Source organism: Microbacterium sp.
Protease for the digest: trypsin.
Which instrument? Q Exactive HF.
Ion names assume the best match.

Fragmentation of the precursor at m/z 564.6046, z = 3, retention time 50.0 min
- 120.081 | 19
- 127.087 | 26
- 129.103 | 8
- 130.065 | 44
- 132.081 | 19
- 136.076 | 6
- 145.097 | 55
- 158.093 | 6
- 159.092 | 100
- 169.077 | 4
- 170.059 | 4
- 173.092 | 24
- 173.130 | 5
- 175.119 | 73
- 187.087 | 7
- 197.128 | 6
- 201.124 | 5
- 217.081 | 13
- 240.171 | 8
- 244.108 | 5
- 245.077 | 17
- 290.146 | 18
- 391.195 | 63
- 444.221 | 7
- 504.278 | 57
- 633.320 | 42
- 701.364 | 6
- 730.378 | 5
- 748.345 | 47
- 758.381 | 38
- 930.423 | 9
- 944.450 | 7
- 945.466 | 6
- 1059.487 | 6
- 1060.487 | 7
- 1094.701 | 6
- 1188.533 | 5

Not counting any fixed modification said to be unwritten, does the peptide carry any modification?
No modifications to list.

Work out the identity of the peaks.
175.12 (y1 +R), 290.15 (y2 +D), 391.20 (y3 +T), 504.28 (y4 +L), 633.32 (y5 +E), 748.35 (y6 +D), 173.09 (b2 +TA), 444.22 (b4 +DR), 701.36 (b7 +ISG), 758.38 (b8 +G), 1059.49 (b10 +WD), 1188.53 (b11 +E), 158.09 (y1-NH3), 145.10 (a2), 173.13 (int IS-CO), 201.12 (int IS), 217.08 (int TD), 244.11 (int GW), 245.08 (int DE), 159.09 (immonium W), 1060.49 (b10 iso1)

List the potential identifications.
TADRISGGWDELTDR (confidence 0.99)

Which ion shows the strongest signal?
The ion immonium W gives the peak at m/z 159.092; it corresponds to the immonium ion of tryptophan.